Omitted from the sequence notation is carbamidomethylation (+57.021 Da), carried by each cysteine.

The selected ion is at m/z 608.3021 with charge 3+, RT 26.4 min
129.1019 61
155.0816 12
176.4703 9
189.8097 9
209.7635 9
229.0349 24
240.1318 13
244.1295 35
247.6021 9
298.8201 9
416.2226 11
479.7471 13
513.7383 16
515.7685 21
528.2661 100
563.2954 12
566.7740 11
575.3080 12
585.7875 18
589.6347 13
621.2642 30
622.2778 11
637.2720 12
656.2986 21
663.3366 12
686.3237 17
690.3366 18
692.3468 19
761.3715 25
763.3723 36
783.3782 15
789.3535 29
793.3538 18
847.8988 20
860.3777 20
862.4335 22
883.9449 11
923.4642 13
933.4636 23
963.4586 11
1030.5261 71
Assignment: KESSSHHPGIAEFPSRG, fairly high, 90%
Molecular formula: C78H119N25O26 | Bond coverage: 9 of 16 | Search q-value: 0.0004 | Protein's organism: Homo sapiens
Fragment matches: b2-H2O = 240.13, y4 = 416.22, y10++ = 515.77, y5 = 563.30, b12-NH3++ = 622.28, b6 = 656.30, y6 = 692.35, y7 = 763.37, y15++ = 783.38, b7 = 793.35, y16++ = 847.90, y9 = 933.46, y10 = 1030.53

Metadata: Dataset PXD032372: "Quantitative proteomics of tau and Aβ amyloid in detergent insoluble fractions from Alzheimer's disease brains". The sample material stems from Homo sapiens. Experimental condition: material: frontal cortex; clinical group: Alzheimer's disease. Protease: Lys-N. MS instrument: Orbitrap Eclipse | fragmentation: HCD.